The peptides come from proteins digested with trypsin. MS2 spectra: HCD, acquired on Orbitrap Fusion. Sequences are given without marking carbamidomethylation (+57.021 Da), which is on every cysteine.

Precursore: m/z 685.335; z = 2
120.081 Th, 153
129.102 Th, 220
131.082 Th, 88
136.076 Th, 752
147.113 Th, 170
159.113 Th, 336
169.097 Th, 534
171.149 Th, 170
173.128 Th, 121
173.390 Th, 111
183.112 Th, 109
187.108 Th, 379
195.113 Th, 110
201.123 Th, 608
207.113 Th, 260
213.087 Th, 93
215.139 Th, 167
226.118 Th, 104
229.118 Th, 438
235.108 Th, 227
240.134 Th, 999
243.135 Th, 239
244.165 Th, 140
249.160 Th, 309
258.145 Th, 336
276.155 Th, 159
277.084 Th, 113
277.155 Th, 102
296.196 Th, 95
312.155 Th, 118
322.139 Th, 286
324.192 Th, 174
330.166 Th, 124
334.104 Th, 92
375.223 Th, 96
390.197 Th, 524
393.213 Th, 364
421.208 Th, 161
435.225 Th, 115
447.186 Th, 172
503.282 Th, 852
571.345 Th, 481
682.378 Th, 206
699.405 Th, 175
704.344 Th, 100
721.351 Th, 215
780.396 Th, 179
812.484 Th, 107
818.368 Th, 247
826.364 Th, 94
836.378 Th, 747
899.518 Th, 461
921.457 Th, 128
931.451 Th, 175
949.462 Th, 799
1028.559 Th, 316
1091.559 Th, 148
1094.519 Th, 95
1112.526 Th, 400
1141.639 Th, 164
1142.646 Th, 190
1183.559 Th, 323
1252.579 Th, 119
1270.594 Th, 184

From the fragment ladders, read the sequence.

Precursor record: m/z 685.335 | charge 2+ | neutral mass 1368.655 Da.

y series, read from the C-terminus, beginning at water plus a proton (19.018):
y1 147.113: +128.095 = K
y2 276.155: +129.042 = E
y3 390.197: +114.042 = N
y4 503.282: +113.085 = L/I
y? 721.351: +218.069 = a gap consistent with A + M(+15.99), or M + S
y? 836.378: +115.027 = D
y? 949.462: +113.084 = L/I
y? 1112.526: +163.064 = Y
y? 1183.559: +71.033 = A
y? 1270.594: +87.035 = S
How far from the last y ion to MH+? 99.07 = V

b ladder from the N-terminus, baseline proton = 1.007:
b2 187.108: +186.101 = a gap consistent with S + V
b3 258.145: +71.037 = A
b4 421.208: +163.063 = Y
b? 1094.519: +673.311 = unidentified residues
End of the b ladder to MH+ - H2O: 257.13 = a gap consistent with A + W, or E + K, or R + T

Sequence with mass gaps: VSAYLD[218.069]LNEK. L stands for leucine or isoleucine, which have the same mass.

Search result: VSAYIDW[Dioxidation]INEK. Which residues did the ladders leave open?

218.069 Da is W[Dioxidation], whose residues add up to 218.069.
Calculated mass 1368.656 Da; observed 1368.655 Da.

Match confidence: 0.90
Explained peaks: y1-H2O (129.102); immonium Y (136.076); y1 (147.113); a2 (159.113); b2-H2O (169.097); b2 (187.108); ID-CO internal (201.123); AY-CO internal (207.113); ID internal (229.118); AY internal (235.108); b3-H2O (240.134); YI-CO internal (249.160); b3 (258.145); y2 (276.155); YI internal (277.155); SAY internal (322.139); DW[Dioxidation] internal (334.104); y3 (390.197); a4 (393.213); b4 (421.208); SAYI internal (435.225); IDW[Dioxidation] internal (447.186); y4 (503.282); y5 (721.351); y6-H2O (818.368); y6 (836.378); y7-H2O (931.451); y7 (949.462); b9 (1094.519); y8 (1112.526); y9 (1183.559); y10-H2O (1252.579); y10 (1270.594)